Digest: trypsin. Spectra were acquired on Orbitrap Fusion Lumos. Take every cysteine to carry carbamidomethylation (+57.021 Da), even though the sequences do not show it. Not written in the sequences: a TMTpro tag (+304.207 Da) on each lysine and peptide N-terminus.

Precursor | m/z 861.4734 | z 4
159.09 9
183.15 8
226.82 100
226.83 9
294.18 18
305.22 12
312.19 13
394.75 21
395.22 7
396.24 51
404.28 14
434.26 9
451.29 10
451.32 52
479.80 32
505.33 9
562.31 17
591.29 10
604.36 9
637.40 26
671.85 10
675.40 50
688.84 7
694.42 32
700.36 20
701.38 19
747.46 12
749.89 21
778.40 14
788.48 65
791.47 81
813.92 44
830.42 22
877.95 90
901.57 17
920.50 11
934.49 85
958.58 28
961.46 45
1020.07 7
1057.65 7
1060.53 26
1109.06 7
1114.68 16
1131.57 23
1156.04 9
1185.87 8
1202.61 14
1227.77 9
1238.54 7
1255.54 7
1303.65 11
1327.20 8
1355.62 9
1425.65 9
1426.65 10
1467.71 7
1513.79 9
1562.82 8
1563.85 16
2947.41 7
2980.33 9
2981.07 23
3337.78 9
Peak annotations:
y1: 451.32
y2: 637.40
y3: 694.42
y4: 791.47
y4^2: 396.24
b3: 562.31
b4: 675.40
b5: 788.48
b6: 901.57
b7: 958.58
b8: 1057.65
b9: 1114.68
b10: 1227.77
int. PVEQH: 591.29
W immonium: 159.09
intact tag: 305.22
Peptide candidates:
1. AGELLLGVGIPVEQHYGPMSEVAPGWK (90%)
Modified residues: only the fixed ones | Chemical formula: C146[13C]14H250N34[15N]4O43S | Monoisotopic mass: 3441.8616 Da | Error: +0.8 ppm | Intensity explained: 35% | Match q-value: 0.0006 | Precursor neutral mass: 3441.864 Da